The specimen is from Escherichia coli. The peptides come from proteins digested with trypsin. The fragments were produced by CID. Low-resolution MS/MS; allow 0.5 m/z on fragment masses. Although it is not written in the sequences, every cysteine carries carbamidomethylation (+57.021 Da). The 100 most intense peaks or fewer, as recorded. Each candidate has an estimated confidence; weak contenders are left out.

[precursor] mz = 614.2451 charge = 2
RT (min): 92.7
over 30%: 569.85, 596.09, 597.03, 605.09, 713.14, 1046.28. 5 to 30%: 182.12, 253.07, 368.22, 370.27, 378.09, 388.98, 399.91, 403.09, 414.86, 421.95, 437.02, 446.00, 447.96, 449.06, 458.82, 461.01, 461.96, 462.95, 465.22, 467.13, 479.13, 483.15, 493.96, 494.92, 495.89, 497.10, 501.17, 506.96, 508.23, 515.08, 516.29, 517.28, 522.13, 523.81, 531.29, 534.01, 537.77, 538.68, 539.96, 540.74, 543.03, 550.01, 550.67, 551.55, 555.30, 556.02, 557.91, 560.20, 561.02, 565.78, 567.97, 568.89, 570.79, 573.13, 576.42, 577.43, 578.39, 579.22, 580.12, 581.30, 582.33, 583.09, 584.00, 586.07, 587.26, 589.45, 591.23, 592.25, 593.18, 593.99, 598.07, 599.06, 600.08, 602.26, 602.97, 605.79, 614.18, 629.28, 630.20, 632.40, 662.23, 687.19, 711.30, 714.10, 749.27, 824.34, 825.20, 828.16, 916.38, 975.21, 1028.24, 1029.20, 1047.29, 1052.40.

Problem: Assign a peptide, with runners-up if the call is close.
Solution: EEGYSFDFAY, probability 99%

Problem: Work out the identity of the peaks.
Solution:
182.12 → y1
253.07 → y2
515.08 → y4
662.23 → y5
749.27 → y6
479.13 → b4
713.14 → b6
828.16 → b7
975.21 → b8
1046.28 → b9
461.01 → b4-H2O
1028.24 → b9-H2O
605.09 → prec-H2O 2+
714.10 → b6 iso1
1029.20 → b9-H2O iso1
1047.29 → b9 iso1